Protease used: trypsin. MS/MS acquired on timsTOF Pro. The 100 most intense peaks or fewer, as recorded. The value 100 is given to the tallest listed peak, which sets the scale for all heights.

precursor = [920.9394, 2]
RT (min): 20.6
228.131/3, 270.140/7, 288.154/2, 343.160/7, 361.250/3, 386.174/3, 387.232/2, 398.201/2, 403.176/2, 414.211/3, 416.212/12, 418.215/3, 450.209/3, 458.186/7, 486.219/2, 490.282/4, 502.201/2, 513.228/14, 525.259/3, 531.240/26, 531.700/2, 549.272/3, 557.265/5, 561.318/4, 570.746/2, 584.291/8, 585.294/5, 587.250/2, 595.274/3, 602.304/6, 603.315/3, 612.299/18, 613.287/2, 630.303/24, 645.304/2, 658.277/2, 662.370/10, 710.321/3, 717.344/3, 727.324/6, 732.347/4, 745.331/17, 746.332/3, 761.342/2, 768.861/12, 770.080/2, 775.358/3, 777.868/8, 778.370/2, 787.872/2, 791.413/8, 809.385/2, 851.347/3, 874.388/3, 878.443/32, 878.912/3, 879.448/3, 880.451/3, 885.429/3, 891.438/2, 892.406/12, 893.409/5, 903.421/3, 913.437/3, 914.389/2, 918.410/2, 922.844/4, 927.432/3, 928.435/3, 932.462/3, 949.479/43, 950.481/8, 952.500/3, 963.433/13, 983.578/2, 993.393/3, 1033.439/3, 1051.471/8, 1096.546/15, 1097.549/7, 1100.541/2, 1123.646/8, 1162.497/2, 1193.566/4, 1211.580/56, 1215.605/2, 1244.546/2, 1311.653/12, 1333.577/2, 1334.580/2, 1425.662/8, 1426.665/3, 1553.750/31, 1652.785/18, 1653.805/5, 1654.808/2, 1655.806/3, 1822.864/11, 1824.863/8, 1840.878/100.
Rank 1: STVQDVDFASETAELTK, probability 99%
Modified residues: none
Molecular formula: C78H125N19O32
Cleavages seen: 13 of 16
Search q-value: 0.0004
What each peak is:
* 228.13 = internal VQ
* 270.14 = b_3-H2O
* 288.15 = b_3
* 343.16 = internal VQD
* 361.25 = y_3
* 398.20 = b_4-H2O
* 416.21 = b_4
* 458.19 = internal QDVD
* 490.28 = y_4
* 513.23 = b_5-H2O
* 531.24 = b_5
* 561.32 = y_5
* 612.30 = b_6-H2O
* 613.29 = b_6-NH3
* 630.30 = b_6
* 662.37 = y_6
* 727.32 = b_7-H2O
* 745.33 = b_7
* 746.33 = b_7 M+1
* 768.86 = y_14-NH3++
* 791.41 = y_7
* 874.39 = b_8-H2O
* 878.44 = y_8
* 879.45 = y_8 M+1
* 880.45 = y_8 M+2
* 892.41 = b_8
* 893.41 = b_8 M+1
* 932.46 = y_9-NH3
* 949.48 = y_9
* 950.48 = y_9 M+1
* 963.43 = b_9
* 1033.44 = b_10-NH3
* 1096.55 = y_10
* 1097.55 = y_10 M+1
* 1162.50 = b_11-NH3
* 1193.57 = y_11-H2O
* 1211.58 = y_11
* 1333.58 = b_13-H2O
* 1334.58 = b_13-NH3
* 1425.66 = y_13
* 1426.67 = y_13 M+1
* 1553.75 = y_14
* 1652.79 = y_15
* 1840.88 = precursor